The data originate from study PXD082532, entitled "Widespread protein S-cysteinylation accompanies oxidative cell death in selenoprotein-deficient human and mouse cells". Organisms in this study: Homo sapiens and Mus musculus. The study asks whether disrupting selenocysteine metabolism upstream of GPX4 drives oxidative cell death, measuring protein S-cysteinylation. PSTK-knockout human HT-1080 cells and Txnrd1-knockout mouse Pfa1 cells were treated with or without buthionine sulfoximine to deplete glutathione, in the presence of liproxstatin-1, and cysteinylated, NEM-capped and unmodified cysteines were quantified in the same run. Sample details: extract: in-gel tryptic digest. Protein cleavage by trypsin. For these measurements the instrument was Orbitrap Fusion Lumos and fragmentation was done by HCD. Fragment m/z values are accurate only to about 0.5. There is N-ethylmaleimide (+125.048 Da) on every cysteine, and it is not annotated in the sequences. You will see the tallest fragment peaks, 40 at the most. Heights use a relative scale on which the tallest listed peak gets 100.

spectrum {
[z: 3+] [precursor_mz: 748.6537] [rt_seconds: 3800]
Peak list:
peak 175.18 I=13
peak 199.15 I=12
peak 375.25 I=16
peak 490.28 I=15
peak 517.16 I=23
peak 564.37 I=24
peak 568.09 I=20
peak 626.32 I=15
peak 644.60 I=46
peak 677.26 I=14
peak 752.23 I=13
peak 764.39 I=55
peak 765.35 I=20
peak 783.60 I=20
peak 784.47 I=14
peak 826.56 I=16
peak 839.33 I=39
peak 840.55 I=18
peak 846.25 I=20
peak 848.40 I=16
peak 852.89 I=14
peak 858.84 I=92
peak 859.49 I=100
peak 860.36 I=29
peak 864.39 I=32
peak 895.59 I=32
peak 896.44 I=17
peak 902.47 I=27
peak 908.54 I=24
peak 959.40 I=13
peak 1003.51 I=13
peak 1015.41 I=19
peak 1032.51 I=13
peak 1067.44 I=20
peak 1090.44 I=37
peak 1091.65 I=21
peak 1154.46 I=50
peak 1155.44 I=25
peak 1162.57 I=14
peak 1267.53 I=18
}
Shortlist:
  M(ox)TVDESGQLISCSM(ox)DDTVR, 0.99
Mass error: +0.0 ppm
Backbone bonds with an ion: 10 of 18
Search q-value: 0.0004
Source protein: WD repeat-containing protein 1 (WDR1, O75083)
Protein positions: 371-389
Residues the ladder does not order: M1-S6, G7-Q8, M14-D15, T17-V18
Explained peaks:
175.18: y1
375.25: y3
490.28: y4
752.23: y6
839.33: y7
1067.44: y8
1154.46: y9
1267.53: y10
783.60: y13++
864.39: b8
1090.44: b10
846.25: b8-H2O
959.40: b9-H2O
1155.44: y9 M+1